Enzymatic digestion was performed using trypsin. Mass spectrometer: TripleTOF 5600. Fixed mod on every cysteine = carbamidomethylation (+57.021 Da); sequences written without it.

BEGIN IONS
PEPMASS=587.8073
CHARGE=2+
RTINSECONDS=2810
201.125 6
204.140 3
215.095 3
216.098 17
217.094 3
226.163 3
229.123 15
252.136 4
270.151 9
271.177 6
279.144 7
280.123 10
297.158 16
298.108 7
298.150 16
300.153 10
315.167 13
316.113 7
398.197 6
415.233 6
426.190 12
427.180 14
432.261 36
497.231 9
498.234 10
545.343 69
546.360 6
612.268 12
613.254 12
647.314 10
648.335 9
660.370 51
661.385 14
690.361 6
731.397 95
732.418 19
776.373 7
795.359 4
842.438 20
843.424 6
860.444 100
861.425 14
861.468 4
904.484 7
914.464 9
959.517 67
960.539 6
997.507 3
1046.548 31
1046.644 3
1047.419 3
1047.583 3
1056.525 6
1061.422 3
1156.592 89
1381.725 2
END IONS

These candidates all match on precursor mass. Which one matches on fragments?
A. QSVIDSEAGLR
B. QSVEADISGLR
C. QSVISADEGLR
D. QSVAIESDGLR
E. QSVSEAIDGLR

Option B. Counting the matched b and y ions gives 5 for A, 9 for B, 5 for C, 5 for D and 5 for E.

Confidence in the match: 99%
Fragment annotation:
y8	860.44
y7	731.40
y5	545.34
y9	959.52
y6	660.37
y4	432.26
y10	1046.55
y8-H2O	842.44
b2	216.10
b3-H2O	297.16
b4-NH3	427.18
b3	315.17
b6-H2O	612.27
b6-NH3	613.25
internal-VEA	300.15
b5-H2O	497.23
internal-EAD	316.11
y2-NH3	271.18
y4-NH3	415.23
internal-IS	201.13
y8-NH3	843.42